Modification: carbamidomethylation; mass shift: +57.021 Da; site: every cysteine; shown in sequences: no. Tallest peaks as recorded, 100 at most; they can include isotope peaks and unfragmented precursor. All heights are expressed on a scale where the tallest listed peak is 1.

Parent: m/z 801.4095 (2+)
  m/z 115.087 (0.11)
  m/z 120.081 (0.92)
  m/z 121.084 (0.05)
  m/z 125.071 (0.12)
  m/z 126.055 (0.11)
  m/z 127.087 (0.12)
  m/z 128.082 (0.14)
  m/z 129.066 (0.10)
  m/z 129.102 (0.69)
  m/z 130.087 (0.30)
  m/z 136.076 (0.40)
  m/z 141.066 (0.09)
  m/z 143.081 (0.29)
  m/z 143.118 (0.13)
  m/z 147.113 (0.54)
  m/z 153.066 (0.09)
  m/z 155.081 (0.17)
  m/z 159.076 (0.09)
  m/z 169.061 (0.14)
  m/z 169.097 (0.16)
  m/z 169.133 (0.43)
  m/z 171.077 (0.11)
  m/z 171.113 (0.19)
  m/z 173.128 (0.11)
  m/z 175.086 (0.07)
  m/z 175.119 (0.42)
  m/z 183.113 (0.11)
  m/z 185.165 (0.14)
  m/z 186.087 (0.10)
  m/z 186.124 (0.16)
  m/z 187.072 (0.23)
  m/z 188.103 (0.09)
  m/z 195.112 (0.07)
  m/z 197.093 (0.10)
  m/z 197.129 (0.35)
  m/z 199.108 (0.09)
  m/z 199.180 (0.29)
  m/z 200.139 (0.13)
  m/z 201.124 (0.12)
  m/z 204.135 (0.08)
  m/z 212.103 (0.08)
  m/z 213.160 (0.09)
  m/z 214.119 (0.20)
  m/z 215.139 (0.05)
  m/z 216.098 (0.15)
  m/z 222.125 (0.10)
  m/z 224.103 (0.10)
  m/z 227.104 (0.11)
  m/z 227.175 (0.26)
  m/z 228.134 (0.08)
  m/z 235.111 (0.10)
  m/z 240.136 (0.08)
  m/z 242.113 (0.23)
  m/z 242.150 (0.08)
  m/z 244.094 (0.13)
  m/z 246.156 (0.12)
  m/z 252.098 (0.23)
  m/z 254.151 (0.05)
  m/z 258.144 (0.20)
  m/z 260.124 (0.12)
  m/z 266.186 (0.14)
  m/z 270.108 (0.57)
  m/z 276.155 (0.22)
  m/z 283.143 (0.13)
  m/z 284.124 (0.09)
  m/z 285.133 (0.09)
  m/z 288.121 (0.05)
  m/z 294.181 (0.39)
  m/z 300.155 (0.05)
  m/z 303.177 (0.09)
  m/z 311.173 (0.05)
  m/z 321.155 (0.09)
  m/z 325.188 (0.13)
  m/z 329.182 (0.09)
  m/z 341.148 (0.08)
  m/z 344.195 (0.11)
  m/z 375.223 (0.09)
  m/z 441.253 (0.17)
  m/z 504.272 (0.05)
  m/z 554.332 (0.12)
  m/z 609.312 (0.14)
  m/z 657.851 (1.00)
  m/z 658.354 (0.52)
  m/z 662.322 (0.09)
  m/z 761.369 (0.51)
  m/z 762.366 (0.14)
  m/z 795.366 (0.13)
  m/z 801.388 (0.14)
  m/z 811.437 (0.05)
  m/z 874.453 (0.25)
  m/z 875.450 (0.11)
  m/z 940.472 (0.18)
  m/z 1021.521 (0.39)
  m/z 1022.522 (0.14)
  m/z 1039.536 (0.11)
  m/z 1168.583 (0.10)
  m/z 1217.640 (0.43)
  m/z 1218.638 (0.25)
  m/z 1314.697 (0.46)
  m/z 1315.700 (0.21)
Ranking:
1. [+42.0106]-GSTPPVFIGAEEVEK [0.99]
Elemental formula: C72H112N16O25
Mass error: +3.7 ppm
Matched intensity: 51%
Organism: Taeniopygia guttata
Precursor neutral mass: 1600.804 Da
Stretches of unproven order: G1-S2, P5-V6, G9-E11
Assigned peaks: imm. F = 120.08 | imm. F+i = 121.08 | y1-18 = 129.10 | y1-17 = 130.09 | y1 = 147.11 | a2 = 159.08 | b2-18 = 169.06 | b2 = 187.07 | int. IGA = 242.15 | y2-18 = 258.14 | a3 = 260.12 | b3-18 = 270.11 | y2 = 276.16 | b3 = 288.12 | int. PPV = 294.18 | int. PVF = 344.20 | y3 = 375.22 | int. PPVF = 441.25 | y4 = 504.27 | int. PPVFI = 554.33 | y12^2 = 657.85 | y12^2+i = 658.35 | y7 = 761.37 | y7+i = 762.37 | y8 = 874.45 | y8+i = 875.45 | y9 = 1021.52 | y9+i = 1022.52 | y11 = 1217.64 | y11+i = 1218.64 | y12 = 1314.70 | y12+i = 1315.70

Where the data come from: Organism: Taeniopygia guttata. Recorded for this sample: run type: fraction series; extract: RIPA buffer protein extract, SDS-PAGE in-gel tryptic digest. enzyme=trypsin. The fragmentation method was HCD, and the measurements were made on Q Exactive.